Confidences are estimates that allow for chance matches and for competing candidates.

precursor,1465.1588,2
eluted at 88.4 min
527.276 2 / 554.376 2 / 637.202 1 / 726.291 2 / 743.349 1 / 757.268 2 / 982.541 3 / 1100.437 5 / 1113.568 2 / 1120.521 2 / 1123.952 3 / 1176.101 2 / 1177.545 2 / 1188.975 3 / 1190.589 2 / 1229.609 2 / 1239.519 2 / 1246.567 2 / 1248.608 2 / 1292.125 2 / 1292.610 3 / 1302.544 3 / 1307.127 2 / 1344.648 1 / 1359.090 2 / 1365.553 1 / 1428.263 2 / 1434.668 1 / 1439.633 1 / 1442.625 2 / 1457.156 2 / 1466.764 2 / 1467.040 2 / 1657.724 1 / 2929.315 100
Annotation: p (2929.315), b8 (982.541), y20²⁺ (1188.975), y22²⁺ (1302.544), y11 (1177.545), b9 (1113.568), y5 (527.276), y10 (1120.521), y23²⁺ (1359.090), b11 (1344.648), y7 (743.349)
Match: VIILNNWEMC[+57.0215]ANM[+15.9949]FGTFEDTPDPAK 0.90
Share of listed intensity explained: 72%; Precursor neutral mass: 2928.303 Da

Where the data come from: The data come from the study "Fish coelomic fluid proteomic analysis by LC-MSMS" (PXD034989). Protease for the digest: trypsin. Data were collected on timsTOF Pro.